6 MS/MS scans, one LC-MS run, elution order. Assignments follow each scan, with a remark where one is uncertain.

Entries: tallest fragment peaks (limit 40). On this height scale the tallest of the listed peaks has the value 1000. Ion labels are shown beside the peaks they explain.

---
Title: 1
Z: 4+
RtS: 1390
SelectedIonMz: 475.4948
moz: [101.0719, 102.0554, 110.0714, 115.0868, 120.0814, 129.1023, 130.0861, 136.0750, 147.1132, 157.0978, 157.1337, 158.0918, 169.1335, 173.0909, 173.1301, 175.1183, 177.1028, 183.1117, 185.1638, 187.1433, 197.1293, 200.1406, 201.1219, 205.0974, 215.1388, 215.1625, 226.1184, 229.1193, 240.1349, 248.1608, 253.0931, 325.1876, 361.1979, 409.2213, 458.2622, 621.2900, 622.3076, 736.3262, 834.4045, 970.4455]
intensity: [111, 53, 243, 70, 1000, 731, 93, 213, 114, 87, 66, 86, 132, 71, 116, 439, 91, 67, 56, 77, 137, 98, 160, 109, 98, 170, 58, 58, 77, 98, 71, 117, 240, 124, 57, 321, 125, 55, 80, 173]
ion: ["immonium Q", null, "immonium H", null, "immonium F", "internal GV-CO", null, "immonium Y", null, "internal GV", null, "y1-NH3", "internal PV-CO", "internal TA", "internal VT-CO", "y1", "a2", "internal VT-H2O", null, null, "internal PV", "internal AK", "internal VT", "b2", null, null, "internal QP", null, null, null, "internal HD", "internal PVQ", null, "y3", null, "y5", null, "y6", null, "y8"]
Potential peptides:
* FGVTAKPVQPHDPDYAR with an M+1 precursor | 0.90
Elemental formula: C86H128N24O25 | Source protein: F420H(2)-dependent quinone reductase Rv1261c (Rv1261c, P9WP13)

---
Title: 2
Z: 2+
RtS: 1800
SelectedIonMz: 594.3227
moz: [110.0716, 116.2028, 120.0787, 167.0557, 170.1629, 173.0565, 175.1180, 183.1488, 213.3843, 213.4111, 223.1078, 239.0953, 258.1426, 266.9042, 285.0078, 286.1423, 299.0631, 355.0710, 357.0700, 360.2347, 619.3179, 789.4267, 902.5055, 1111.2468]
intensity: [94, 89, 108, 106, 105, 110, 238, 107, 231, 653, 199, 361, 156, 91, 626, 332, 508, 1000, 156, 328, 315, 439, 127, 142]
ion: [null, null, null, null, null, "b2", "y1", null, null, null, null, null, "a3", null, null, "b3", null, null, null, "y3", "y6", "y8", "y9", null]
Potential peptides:
* DGLLGISGN[Deamidated]GKR | 0.98
Elemental formula: C49H86N16O18 | Precursor mass error: +0.2 ppm | Source protein: Beta sliding clamp (dnaN, P9WNU1)

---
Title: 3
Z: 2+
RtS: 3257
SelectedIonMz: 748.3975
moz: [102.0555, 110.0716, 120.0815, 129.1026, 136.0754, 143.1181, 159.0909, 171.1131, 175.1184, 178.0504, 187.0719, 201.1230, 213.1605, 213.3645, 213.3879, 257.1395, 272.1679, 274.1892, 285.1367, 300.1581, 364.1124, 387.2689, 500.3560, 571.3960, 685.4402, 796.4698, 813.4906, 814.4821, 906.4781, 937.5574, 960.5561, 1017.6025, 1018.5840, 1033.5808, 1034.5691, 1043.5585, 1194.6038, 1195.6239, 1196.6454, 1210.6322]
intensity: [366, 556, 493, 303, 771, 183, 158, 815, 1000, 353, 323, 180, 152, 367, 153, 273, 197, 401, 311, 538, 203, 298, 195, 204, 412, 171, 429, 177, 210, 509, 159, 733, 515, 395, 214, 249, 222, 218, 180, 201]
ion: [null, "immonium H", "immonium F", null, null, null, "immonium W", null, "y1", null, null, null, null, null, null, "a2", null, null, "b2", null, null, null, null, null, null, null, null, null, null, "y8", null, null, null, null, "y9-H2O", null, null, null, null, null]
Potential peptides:
* HFASDPIGLVPWR with an M+1 precursor | 0.40
* TGPPYRRPMPAPR | 0.10
* another sequence or form | 0.50
Different peptides fit this precursor.

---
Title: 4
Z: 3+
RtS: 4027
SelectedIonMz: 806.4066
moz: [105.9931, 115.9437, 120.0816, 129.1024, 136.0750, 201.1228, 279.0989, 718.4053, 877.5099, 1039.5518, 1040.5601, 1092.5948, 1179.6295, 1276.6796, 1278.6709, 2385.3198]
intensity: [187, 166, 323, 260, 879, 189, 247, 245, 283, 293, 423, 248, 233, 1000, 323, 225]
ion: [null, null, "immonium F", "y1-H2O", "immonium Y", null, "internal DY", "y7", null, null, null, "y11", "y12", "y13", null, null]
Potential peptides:
* SDYDGFTLAGIPSGGLFSGAEVKK with an M+1 precursor | 0.60
* another sequence or form | 0.40

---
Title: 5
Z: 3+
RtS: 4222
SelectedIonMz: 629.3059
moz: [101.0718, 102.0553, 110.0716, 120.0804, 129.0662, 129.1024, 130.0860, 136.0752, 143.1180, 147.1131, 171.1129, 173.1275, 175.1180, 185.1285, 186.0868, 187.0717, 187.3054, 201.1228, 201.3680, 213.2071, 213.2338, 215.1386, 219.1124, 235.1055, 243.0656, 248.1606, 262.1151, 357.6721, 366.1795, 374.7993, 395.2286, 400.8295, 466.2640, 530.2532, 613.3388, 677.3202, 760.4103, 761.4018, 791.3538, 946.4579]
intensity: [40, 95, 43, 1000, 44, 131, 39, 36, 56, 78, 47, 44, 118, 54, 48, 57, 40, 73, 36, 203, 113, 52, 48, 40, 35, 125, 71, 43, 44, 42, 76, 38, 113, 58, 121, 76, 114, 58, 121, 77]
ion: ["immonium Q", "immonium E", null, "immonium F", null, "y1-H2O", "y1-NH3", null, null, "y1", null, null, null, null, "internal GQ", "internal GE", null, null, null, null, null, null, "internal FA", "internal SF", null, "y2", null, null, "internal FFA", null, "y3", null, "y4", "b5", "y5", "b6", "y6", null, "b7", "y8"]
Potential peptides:
* KGQESFNFGEFFAFTK with an M+2 precursor | 0.99
Elemental formula: C90H122N20O25 | Source protein: Cytochrome bc1 complex Rieske iron-sulfur subunit (qcrA, P9WH23)

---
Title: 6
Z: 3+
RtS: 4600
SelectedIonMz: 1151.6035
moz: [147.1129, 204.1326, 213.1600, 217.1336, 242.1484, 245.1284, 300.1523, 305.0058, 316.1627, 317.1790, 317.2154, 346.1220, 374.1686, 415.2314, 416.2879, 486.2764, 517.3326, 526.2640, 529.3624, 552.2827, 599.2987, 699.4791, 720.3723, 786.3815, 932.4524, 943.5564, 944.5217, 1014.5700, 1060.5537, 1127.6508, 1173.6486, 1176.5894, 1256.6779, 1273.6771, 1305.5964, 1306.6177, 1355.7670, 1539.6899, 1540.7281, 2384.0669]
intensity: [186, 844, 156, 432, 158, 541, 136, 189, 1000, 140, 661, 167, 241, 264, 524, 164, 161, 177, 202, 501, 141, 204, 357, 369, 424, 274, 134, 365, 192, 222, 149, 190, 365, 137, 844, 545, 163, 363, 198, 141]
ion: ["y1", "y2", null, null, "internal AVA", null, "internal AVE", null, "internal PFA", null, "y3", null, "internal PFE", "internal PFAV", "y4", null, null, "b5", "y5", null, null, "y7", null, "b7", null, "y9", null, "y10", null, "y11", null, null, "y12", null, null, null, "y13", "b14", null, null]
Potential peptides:
* YAPPPPYPAPDPFEPFAVAAVELADEGLIVLGK with an M+2 precursor | 0.90
Elemental formula: C166H244N34O46

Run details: The sample derives from Mycobacterium tuberculosis. Proteogenomic and multi-omics characterisation of Mycobacterium tuberculosis strain RUS_B0, a representative of the Beijing B0/W148 cluster, compared with reference strain H37Rv. Label-free proteomics of cultured cells was combined with genome and RNA-seq data to find expression differences, correct gene start sites and identify new genes; the H37Rv proteome came from a separate dataset. Cells grown statically in Middlebrook 7H9 with OADC, bead-beating lysis, SDS/DTT, 1D SDS-PAGE, in-gel trypsin digestion (fractionated or total load), C18 cleanup; nano-LC C18 with Q Exactive HF, data-dependent top-25 HCD. Experimental condition: material: cells; medium: Middlebrook 7H9 with OADC; extract: whole-cell lysate, in-gel trypsin digest. The peptides result from digestion with trypsin.